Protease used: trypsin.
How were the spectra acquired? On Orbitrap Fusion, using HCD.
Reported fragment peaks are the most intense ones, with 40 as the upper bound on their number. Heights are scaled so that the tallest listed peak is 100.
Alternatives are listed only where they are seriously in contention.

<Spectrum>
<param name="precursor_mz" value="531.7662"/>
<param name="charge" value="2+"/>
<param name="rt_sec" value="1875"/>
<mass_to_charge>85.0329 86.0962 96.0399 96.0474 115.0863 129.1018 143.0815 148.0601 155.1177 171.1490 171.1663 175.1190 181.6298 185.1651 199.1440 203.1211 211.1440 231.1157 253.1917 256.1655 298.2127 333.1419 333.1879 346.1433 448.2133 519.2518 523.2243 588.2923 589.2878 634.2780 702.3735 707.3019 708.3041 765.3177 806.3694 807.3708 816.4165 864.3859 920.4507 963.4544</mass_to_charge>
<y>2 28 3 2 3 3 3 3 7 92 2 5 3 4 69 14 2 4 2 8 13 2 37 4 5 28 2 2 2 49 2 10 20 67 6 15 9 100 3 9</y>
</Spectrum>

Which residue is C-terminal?
Arginine (R)

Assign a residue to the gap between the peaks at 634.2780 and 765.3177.
Spacing 131.0397 -> methionine (M), residue mass 131.0405.

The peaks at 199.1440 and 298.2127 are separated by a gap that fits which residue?
gap=99.0687; residue=valine (V); residue mass=99.0684

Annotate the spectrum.
175.12: y1, 333.19: y3, 448.21: y4, 519.25: y5, 634.28: y6, 765.32: y7, 864.39: y8, 963.45: y9, 199.14: b2, 298.21: b3, 171.15: a2, 203.12: internal VM-CO, 231.12: internal VM, 346.14: internal VMD

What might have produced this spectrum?
1. VVVMDADGTR 0.99

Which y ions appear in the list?
y1, y3, y4, y5, y6, y7, y8 and y9.

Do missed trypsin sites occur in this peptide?
No, none.

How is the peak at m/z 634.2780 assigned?
The ion y6 accounts for m/z 634.2780: the last 6 residues (DADGTR), charge 1+.

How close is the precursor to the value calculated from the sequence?
Error +0.3 ppm vs. calculated m/z 531.7660.